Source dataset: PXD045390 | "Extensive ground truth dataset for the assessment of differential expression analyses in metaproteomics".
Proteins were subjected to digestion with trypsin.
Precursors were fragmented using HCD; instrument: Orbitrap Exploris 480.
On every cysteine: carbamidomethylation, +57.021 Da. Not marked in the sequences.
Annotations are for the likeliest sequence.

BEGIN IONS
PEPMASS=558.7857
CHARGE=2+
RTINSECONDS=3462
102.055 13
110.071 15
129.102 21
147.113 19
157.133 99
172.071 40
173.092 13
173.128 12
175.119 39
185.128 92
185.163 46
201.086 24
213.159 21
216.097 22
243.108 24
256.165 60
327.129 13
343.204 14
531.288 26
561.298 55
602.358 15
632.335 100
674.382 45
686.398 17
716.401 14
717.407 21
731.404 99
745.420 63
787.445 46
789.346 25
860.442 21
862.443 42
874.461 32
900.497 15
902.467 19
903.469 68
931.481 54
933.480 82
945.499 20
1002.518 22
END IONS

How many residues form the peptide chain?
11 residues.

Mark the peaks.
745.420 y7, 561.298 y5, 674.382 y6, 172.071 b2, 175.119 y1, 874.461 y8, 243.108 b3, 945.499 y9, 102.055 imm. E

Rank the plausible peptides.
1. GNAEALSLADR: 99%
Probable second peptide in the scan: AIAMVTSTPAR [z=2] - 185.128 b2, 256.165 b3, 531.288 y5, 632.335 y6, 731.404 y7, 862.443 y8, 933.480 y9